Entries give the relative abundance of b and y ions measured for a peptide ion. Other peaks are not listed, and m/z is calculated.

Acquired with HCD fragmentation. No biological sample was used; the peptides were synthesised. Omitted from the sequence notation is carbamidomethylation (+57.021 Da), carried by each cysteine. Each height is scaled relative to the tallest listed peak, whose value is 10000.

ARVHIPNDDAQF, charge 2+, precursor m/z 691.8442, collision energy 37
166.086[1500] <y1>;
228.146[800] <b2>;
294.145[500] <y2>;
327.214[500] <b3>;
394.730[300] <b7^2>;
452.243[700] <b8^2>;
464.273[5801] <b4>;
509.757[2500] <b9^2>;
545.275[400] <b10^2>;
577.357[10000] <b5>;
788.453[400] <b7>;
806.332[400] <y7>;
903.480[1200] <b8>;
1018.506[6201] <b9>;
1089.544[1600] <b10>

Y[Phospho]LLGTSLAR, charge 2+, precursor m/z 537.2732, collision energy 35
175.119[1300] <y1>;
246.156[500] <y2>;
357.121[1899] <b2>;
359.240[300] <y3>;
446.272[1400] <y4>;
470.205[100] <b3>;
547.320[1400] <y5>;
604.341[10000] <y6>;
717.425[7900] <y7>;
830.509[400] <y8>

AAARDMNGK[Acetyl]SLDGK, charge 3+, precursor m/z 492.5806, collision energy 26
143.081[1801] <b2>;
147.113[500] <y1>;
204.134[3601] <y2>;
260.142[200] <y5^2>;
319.161[2100] <y3>;
345.195[700] <y6^2>;
365.669[300] <b7^2>;
370.220[200] <b4>;
373.706[700] <y7^2>;
394.179[200] <b8^2>;
430.727[100] <y8^2>;
432.245[1500] <y4>;
479.232[400] <b9^2>;
485.247[700] <b5>;
519.277[10000] <y5>;
522.748[300] <b10^2>;
616.287[1400] <b6>;
631.812[500] <y11^2>;
667.330[7002] <y12^2>;
689.383[1200] <y6>;
702.849[3201] <y13^2>;
730.330[1899] <b7>;
746.404[2000] <y7>;
787.352[4199] <b8>;
860.447[400] <y8>;
957.457[300] <b9>

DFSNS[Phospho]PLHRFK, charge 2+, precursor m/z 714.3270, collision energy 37
147.113[1700] <y1>;
263.103[3799] <b2>;
294.181[1400] <y2>;
350.135[1000] <b3>;
399.243[1700] <y6^2>;
450.282[3401] <y3>;
587.341[5698] <y4>;
700.425[1300] <y5>;
797.478[10000] <y6>

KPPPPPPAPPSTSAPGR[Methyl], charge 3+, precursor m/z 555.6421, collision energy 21
226.155[300] <b2>;
259.160[100] <b5^2>;
307.687[400] <b6^2>;
343.209[400] <y3>;
356.213[300] <b7^2>;
391.732[700] <b8^2>;
393.709[100] <y8^2>;
414.246[200] <y4>;
440.258[1000] <b9^2>;
442.235[10000] <y9^2>;
488.784[200] <b10^2>;
501.278[300] <y5>;
532.300[300] <b11^2>;
582.824[100] <b12^2>;
602.326[200] <y6>;
626.340[100] <b13^2>;
689.358[300] <y7>;
720.386[500] <y15^2>;
782.456[4800] <b8>;
786.410[1500] <y8>;
883.463[400] <y9>

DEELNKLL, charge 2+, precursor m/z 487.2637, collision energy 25
132.102[4600] <y1>;
245.077[10000] <b2>;
245.186[1000] <y2>;
365.174[1100] <b6^2>;
373.281[700] <y3>;
374.119[5000] <b3>;
421.716[1500] <b7^2>;
600.408[2700] <y5>;
601.246[1500] <b5>;
729.451[4800] <y6>;
842.425[7798] <b7>

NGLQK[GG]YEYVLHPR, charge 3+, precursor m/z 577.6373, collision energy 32
172.072[3101] <b2>;
175.119[1899] <y1>;
205.119[1000] <y3^2>;
261.661[1200] <y4^2>;
272.172[6602] <y2>;
285.156[3101] <b3>;
311.195[600] <y5^2>;
392.727[1100] <y6^2>;
409.231[7202] <y3>;
413.214[900] <b4>;
522.315[10000] <y4>;
538.780[1801] <y8^2>;
555.764[500] <b8^2>;
621.383[5098] <y5>;
655.352[600] <b5>;
659.849[2600] <y9^2>;
723.878[1600] <y10^2>;
780.420[1100] <y11^2>;
784.446[5098] <y6>;
808.931[1100] <y12^2>;
818.416[600] <b6>;
913.489[3000] <y7>;
947.458[1700] <b7>;
1076.552[2900] <y8>;
1110.521[1000] <b8>

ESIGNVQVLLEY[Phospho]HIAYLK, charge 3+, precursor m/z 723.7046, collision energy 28
147.113[1899] <y1>;
217.082[2400] <b2>;
260.197[800] <y2>;
423.260[1801] <y3>;
494.297[700] <y4>;
615.302[3101] <y9^2>;
671.844[3501] <y10^2>;
721.378[6001] <y11^2>;
785.407[3101] <y12^2>;
834.942[3899] <y13^2>;
891.963[3000] <y14^2>;
920.474[10000] <y15^2>;
977.016[2300] <y16^2>;
987.470[2300] <y7>;
1020.532[700] <y17^2>;
1116.513[2900] <y8>;
1229.597[4800] <y9>;
1342.681[3999] <y10>